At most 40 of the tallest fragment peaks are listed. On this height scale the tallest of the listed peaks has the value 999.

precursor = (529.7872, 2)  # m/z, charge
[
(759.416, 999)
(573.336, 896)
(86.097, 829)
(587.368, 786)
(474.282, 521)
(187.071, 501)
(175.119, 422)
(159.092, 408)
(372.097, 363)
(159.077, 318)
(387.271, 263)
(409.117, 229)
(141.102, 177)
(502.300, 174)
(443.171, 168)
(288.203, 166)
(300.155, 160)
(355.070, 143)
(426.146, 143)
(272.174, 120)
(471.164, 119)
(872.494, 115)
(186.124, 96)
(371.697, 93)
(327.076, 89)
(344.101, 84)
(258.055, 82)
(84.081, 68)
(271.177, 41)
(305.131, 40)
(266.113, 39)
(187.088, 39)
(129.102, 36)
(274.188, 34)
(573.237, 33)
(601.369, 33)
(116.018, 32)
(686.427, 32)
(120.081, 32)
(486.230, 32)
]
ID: DALWADLVR
Confidence: almost certain
Formula: C48H75N13O14
Calculated monoisotopic mass: 1057.5556 Da
Matched intensity: 59%
Protein match: amidase (BJF96_g861, A0A2J8DQN2)
Location: 400-408
Protein's organism: Verticillium dahliae
Marked peaks: {"y1 +R": 175.119, "y2 +V": 274.188, "y3 +L": 387.271, "y4 +D": 502.300, "y5 +A": 573.336, "y6 +W": 759.416, "y7 +L": 872.494, "b2 +DA": 187.071, "b3 +L": 300.155, "b4 +W": 486.230, "y6-NH3++": 371.697, "a2": 159.077, "imm. L/I": 86.097, "imm. W": 159.092}

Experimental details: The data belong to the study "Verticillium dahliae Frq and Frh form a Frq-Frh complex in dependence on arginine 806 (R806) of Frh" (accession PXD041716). This sample is of Verticillium dahliae JR2 origin. Sample conditions: strain: JR2; material: mycelium; medium: simulated xylem medium; time: 2 days; extract: GFP pull-down eluate. The proteins had been digested by trypsin. Data were collected on Q Exactive HF. Multiply charged fragments may be listed at their singly charged m/z, since the data were charge-deconvoluted.